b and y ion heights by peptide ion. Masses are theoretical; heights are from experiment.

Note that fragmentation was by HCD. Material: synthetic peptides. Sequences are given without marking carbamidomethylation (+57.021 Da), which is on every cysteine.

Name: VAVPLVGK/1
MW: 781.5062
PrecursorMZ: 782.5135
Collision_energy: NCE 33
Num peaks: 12
147.113 2 y1
171.113 6 b2
204.134 10 y2
270.181 7 b3
303.203 30 y3
367.234 12 b4
416.287 5 y4
480.318 24 b5
513.340 100 y5
579.386 8 b6
612.408 7 y6
683.445 1 y7

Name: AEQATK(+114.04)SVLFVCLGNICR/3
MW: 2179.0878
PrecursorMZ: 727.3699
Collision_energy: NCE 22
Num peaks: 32
175.119 15 y1
201.087 14 b2
329.146 10 b3
335.150 13 y2
366.695 6 y6^2
372.188 17 b6^2
400.183 11 b4
446.710 20 y7^2
448.234 6 y3
465.238 7 b8^2
496.244 17 y8^2
501.230 10 b5
521.780 6 b9^2
562.277 20 y4
569.778 14 y9^2
595.314 24 b10^2
619.298 100 y5
626.320 5 y10^2
644.848 9 b11^2
719.371 46 y12^2
732.382 41 y6
743.368 9 b6
890.964 8 y14^2
892.413 69 y7
923.480 16 b16^2
926.482 9 y15^2
929.469 14 b8
990.511 7 y16^2
991.481 32 y8
1042.553 21 b9
1138.550 19 y9
1189.621 13 b10

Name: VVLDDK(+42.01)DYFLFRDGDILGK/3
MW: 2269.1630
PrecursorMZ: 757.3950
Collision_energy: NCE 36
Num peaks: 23
147.113 29 y1
159.113 2 y3^2
199.144 100 b2
204.134 98 y2
312.228 3 b3
317.218 50 y3
430.302 28 y4
567.319 4 y10^2
602.351 10 y6
640.854 7 y11^2
717.378 3 y7
722.385 23 y12^2
779.899 12 y13^2
864.951 12 y14^2
873.479 15 y8
922.465 11 y15^2
979.978 18 y16^2
1020.547 27 y9
1036.520 11 y17^2
1133.631 22 y10
1280.700 25 y11
1443.763 17 y12
1558.790 18 y13